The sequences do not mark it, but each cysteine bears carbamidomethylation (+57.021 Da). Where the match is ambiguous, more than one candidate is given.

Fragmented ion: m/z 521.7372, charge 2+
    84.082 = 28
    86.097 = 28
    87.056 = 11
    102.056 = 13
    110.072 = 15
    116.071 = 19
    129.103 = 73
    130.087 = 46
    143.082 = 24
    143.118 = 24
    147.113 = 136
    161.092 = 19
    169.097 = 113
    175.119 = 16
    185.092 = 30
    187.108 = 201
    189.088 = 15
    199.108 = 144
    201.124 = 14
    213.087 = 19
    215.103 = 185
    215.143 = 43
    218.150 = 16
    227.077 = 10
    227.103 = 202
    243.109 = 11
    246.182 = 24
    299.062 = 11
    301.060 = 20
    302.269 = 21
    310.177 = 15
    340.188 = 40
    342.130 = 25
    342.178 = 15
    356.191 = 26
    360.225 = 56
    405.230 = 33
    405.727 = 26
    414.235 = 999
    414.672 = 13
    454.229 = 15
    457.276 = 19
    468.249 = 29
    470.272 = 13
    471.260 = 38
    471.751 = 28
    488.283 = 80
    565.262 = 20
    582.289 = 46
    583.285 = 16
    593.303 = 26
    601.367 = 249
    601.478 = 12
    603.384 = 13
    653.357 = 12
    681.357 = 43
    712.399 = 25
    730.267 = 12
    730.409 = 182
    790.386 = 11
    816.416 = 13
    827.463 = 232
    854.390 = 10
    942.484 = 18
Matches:
  STNM[Oxidation]PWYK [90%]
Modifications: oxidation on M4; Elemental formula: C47H67N11O14S; Bond coverage: 3 of 7; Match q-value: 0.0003; Protein match: Elongation factor 1-alpha (EEF1A2, D7FZS6); Location: 205-212; Stretches of unproven order: S1-T2, N3-W6
Labelled peaks:
147.113 y1
310.177 y2
854.390 y6
189.088 b2
129.103 y1-H2O
130.087 y1-NH3
790.386 y6-CH4SO
161.092 a2
84.082 imm(K-NH3)
87.056 imm(N)

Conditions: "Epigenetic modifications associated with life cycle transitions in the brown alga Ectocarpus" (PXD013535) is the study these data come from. The sample was obtained from Ectocarpus siliculosus. Recorded for this sample: strain: Ec32; material: histones from isolated nuclei; extract: acid-extracted histones, SDS-PAGE gel band, protease digest. The digestion used trypsin. Instrument: Q Exactive HF-X (fragmentation by HCD).